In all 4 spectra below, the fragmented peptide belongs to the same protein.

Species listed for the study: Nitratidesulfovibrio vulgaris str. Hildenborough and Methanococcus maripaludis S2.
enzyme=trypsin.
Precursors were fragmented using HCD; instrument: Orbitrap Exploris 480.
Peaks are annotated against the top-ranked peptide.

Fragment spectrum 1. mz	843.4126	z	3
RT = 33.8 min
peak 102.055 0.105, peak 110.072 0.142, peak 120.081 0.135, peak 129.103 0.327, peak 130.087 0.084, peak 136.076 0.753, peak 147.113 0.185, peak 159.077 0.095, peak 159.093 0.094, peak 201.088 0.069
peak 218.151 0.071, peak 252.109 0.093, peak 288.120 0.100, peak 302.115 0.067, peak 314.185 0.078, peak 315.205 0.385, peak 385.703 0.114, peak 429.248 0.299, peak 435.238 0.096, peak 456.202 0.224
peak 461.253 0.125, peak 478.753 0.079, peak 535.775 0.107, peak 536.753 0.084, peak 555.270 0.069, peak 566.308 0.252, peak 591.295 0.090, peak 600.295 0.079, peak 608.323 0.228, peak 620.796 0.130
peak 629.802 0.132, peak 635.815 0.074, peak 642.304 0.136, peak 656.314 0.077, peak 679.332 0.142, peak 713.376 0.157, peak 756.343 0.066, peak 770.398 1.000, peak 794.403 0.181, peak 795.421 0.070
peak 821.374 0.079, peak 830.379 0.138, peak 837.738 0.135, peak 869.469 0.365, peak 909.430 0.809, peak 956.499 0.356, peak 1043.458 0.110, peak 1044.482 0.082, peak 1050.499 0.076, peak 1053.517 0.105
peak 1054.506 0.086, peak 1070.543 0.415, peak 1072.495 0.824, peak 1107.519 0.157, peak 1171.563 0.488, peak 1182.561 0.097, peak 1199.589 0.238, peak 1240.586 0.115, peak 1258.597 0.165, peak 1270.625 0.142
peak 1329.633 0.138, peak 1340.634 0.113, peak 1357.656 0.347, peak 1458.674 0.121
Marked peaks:
imm E	102.055
imm H	110.072
imm F	120.081
y1-H2O+	129.103
y1-NH3+	130.087
imm Y	136.076
y1+	147.113
int SA	159.077
imm W	159.093
int AE	201.088
y2+	218.151
int HN	252.109
int SAE	288.120
int WD	302.115
b3+	314.185
y3+	315.205
y7++	385.703
y4+	429.248
y8++	435.238
int GFHN	456.202
b4+	461.253
y9++	478.753
y10++	535.775
b8++	536.753
y5+	566.308
b5-NH3+	591.295
y11++	600.295
b5+	608.323
b10-H2O++	620.796
b10++	629.802
y12++	635.815
b11-H2O++	656.314
y13++	679.332
y6+	713.376
y7+	770.398
b6+	794.403
b14-H2O++	821.374
b14++	830.379
precursor-NH3+++	837.738
y8+	869.469
b7+	909.430
y9+	956.499
b18++	1050.499
y10-NH3+	1053.517
y10+	1070.543
b8+	1072.495
b19++	1107.519
b9+	1171.563
y11-NH3+	1182.561
y11+	1199.589
b10-H2O+	1240.586
b10+	1258.597
y12+	1270.625
b11+	1329.633
y13-NH3+	1340.634
y13+	1357.656
b12+	1458.674
Possible identities:
1. KGQFFWDYVSAENSVGFHNPAK [high]

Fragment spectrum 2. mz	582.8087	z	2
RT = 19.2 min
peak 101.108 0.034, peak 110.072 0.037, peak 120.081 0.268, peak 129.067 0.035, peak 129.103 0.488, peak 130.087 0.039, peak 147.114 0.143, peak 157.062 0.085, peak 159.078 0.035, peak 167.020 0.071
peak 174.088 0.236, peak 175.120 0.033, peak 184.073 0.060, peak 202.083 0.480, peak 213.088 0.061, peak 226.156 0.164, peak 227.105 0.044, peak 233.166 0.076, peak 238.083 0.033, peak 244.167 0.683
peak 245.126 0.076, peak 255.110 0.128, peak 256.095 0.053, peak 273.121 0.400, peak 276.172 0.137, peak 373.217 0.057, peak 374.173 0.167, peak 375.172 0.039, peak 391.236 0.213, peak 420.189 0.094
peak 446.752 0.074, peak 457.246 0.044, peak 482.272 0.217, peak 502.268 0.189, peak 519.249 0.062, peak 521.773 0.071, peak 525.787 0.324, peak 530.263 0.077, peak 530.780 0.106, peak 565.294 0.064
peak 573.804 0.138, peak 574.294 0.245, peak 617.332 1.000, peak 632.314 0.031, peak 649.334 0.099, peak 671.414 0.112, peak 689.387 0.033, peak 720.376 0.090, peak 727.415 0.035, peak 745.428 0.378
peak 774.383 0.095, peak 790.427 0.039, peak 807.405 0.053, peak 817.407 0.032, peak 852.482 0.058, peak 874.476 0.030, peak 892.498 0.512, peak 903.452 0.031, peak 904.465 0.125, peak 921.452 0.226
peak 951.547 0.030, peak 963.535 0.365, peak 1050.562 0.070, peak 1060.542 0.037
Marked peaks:
imm K	101.108
imm F	120.081
y1-H2O+	129.103
y1-NH3+	130.087
y1+	147.114
int SA	159.078
a2+	174.088
b2-H2O+	184.073
b2+	202.083
y2-H2O+	226.156
int PE	227.105
y2+	244.167
a3+	245.126
b3-H2O+	255.110
b3-NH3+	256.095
b3+	273.121
int FK	276.172
y6++	373.217
int PEF	374.173
y3+	391.236
b4+	420.189
y7++	446.752
y8++	482.272
y4-H2O+	502.268
y9++	525.787
precursor-H2O++	573.804
precursor-NH3++	574.294
y5+	617.332
y6-H2O+	727.415
y6+	745.428
b7+	774.383
y7+	892.498
b8+	921.452
y8+	963.535
y9+	1050.562
Possible identities:
1. NSAFKPEFPK [high]

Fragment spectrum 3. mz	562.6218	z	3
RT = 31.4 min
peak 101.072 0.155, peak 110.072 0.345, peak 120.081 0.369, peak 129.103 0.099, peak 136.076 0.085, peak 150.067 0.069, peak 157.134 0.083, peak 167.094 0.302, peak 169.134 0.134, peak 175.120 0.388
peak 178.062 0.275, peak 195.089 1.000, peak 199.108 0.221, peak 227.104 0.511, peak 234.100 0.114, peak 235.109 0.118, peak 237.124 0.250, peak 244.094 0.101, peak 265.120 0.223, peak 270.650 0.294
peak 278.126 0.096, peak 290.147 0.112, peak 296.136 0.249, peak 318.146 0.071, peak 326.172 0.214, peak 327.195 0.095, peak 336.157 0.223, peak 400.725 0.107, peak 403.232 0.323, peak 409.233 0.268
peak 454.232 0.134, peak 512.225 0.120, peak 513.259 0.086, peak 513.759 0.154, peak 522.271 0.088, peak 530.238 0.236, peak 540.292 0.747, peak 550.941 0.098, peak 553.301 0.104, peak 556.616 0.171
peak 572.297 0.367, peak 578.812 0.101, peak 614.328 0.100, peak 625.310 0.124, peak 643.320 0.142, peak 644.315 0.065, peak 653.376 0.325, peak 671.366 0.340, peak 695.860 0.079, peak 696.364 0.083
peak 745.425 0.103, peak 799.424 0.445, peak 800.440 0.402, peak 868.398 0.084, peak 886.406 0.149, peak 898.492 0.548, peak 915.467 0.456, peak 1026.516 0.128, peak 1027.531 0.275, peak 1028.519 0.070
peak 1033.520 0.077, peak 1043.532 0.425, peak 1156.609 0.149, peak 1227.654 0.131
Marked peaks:
imm Q	101.072
imm H	110.072
imm F	120.081
imm Y	136.076
a2+	167.094
y1+	175.120
b2+	195.089
int YA	235.109
int TY-CO	237.124
int QD	244.094
int TY	265.120
y4++	270.650
b3-H2O+	278.126
y2+	290.147
b3+	296.136
int TYA-H2O	318.146
y5++	327.195
int TYA	336.157
y6++	400.725
y3+	403.232
b5-H2O+	512.225
y8-H2O++	513.259
y8-NH3++	513.759
y8++	522.271
b5+	530.238
y4+	540.292
precursor-H2O+++	556.616
y9++	578.812
y10++	614.328
b6-H2O+	625.310
b6+	643.320
y5+	653.376
y11++	695.860
y11++ M+1	696.364
y6+	800.440
b8-H2O+	868.398
b8+	886.406
y7+	915.467
y8+	1043.532
y9+	1156.609
y10+	1227.654
Possible identities:
1. GHTYAIQDFLHIDR [high]

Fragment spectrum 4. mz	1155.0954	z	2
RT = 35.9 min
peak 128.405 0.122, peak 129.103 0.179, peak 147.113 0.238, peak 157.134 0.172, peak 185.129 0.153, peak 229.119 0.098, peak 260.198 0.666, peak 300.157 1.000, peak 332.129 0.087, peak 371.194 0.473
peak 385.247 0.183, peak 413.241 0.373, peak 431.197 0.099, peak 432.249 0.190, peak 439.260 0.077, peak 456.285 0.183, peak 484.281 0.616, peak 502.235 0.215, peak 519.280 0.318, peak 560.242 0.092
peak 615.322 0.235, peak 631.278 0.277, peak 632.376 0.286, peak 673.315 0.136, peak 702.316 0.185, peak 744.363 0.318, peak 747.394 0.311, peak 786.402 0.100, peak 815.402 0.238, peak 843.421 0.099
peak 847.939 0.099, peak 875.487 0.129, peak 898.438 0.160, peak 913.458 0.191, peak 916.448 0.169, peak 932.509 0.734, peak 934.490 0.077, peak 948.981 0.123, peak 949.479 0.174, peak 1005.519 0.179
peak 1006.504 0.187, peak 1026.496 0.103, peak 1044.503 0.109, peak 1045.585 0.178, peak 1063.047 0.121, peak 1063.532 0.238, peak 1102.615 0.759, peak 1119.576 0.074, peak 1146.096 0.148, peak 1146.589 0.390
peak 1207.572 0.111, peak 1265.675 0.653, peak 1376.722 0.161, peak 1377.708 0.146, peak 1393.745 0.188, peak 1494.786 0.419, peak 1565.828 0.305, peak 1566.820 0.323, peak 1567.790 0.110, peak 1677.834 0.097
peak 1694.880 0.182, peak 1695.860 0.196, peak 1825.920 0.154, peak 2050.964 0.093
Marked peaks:
y1-H2O+	129.103
y1+	147.113
a2+	157.134
b2+	185.129
int ID	229.119
y2+	260.198
b3+	300.157
int AME	332.129
a4+	385.247
b4+	413.241
int DLAM	431.197
y4+	432.249
a5+	456.285
b5+	484.281
y5+	519.280
b6+	615.322
b7+	744.363
y7+	747.394
b8+	815.402
y16++	847.939
y8+	875.487
b9-H2O+	898.438
y17++	913.458
b9+	916.448
y9+	932.509
y18++	948.981
y18++ M+1	949.479
y19++	1005.519
b10-H2O+	1026.496
b10+	1044.503
y10+	1045.585
y11+	1102.615
y21++	1119.576
precursor-H2O++	1146.096
precursor-NH3++	1146.589
b11+	1207.572
y12+	1265.675
y13-NH3+	1376.722
y13+	1393.745
y14+	1494.786
y15+	1565.828
y15+ M+1	1566.820
b16+	1677.834
y16+	1694.880
y17+	1825.920
Possible identities:
1. AIDLAMEATQYGIGKDLSGDIK [high]

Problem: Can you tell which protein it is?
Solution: Cytochrome c nitrite reductase subunit NrfA (nrfA, Q72EF3, Nitratidesulfovibrio vulgaris).

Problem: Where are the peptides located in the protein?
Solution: NSAFKPEFPK (50-59), GHTYAIQDFLHIDR (120-133), KGQFFWDYVSAENSVGFHNPAK (417-438), AIDLAMEATQYGIGKDLSGDIK (453-474).

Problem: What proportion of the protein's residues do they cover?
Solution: covered=68; length=524 residues; coverage=13%